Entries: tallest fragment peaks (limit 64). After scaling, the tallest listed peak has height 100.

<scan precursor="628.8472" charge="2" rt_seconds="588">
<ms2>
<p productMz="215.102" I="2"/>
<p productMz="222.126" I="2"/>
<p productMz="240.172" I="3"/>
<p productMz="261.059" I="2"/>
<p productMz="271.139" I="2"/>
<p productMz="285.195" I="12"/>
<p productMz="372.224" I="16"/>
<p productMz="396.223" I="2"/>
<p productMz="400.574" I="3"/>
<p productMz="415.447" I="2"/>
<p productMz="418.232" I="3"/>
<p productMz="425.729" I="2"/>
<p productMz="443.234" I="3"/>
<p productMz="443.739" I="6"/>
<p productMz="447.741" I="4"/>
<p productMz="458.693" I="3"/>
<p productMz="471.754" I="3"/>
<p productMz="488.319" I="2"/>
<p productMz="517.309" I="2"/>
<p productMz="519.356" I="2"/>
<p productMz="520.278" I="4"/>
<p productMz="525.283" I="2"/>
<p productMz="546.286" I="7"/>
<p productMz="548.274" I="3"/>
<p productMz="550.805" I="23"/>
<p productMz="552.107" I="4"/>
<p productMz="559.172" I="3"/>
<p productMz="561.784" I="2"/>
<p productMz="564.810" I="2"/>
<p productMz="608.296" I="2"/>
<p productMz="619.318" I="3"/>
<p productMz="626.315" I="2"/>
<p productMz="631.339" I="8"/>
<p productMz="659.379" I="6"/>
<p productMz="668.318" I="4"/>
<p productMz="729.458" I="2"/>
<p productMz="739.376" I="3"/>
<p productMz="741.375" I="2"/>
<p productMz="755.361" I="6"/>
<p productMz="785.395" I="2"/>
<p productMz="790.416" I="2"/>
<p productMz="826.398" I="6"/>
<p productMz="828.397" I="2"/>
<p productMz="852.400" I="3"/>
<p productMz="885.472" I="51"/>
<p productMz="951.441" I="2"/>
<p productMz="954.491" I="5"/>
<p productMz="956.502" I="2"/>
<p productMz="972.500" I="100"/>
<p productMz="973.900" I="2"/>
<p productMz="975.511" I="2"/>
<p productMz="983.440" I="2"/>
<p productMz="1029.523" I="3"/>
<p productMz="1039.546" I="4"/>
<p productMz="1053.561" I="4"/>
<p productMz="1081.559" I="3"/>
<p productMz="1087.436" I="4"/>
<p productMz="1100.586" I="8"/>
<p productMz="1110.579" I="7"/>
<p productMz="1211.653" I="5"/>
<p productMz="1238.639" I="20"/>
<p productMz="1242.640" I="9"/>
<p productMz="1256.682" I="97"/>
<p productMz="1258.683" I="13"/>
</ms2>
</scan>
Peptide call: [+57.0215]-VKSPELQAEAK
P(correct): 0.75
Observed mass: 1255.680 Da
What each peak is: 285.195 b2, 372.224 b3, 418.232 y4, 443.234 y8++, 520.278 b9++, 546.286 y5, 550.805 y10++, 659.379 y6, 885.472 y8, 954.491 y9-H2O, 972.500 y9, 1039.546 b9, 1100.586 y10, 1110.579 b10, 1256.682 p

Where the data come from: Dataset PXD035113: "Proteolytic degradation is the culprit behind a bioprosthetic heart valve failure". The sample is from Homo sapiens. Protein digestion was performed with trypsin. Instrument: maXis.